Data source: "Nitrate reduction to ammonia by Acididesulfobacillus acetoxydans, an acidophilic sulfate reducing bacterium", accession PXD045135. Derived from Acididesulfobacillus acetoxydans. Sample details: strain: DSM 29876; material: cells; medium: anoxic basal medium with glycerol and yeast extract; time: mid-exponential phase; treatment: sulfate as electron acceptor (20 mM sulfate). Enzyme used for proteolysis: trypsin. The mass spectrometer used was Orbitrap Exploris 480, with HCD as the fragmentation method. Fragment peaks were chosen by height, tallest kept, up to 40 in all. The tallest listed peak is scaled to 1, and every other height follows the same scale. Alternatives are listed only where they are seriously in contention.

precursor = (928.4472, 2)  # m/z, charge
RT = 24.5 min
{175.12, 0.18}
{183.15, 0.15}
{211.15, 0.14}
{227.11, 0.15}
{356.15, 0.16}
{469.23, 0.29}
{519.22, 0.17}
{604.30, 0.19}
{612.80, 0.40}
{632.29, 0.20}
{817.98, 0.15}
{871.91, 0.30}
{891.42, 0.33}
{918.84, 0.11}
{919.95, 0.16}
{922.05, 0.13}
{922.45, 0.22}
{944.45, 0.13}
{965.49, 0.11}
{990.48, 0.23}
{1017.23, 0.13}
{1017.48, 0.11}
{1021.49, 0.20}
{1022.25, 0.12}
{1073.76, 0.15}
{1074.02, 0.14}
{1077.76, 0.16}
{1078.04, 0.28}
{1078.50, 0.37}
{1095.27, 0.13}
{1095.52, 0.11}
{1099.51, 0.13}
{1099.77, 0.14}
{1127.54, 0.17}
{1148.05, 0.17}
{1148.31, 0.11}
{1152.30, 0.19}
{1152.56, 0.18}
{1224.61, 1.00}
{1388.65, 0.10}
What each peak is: {"y(1)+ +R": 175.12, "y(7)+": 891.42, "y(8)+ +V": 990.48, "y(9)+ +H": 1127.54, "y(10)+ +P": 1224.61, "y(10)++": 612.80, "y(14)++": 871.91, "b(2)+ +LP": 211.15, "b(4)+ +EE": 469.23, "b(5)+ +Y": 632.29, "b(8)+ +PHV": 965.49, "y(10)-NH3++": 604.30, "a(2)+": 183.15, "precursor-NH3++": 919.95, "PE internal": 227.11, "PEE internal": 356.15, "PEEY internal": 519.22}
Likeliest peptide: LPEEYPHVAEFHTMR
ID confidence: 0.99
Lower-ranked matches: -
Chemical formula: C84H122N22O24S
Theoretical neutral mass: 1854.8723 Da
Share of listed intensity explained: 54%
Source protein: Sulfite reductase (NADPH) (DEACI_0668, A0A8S0W6P1)
Protein positions: 74-88
Species: Acididesulfobacillus acetoxydans
Measured neutral mass: 1854.880 Da
Peptide ends: one end was not made by the enzyme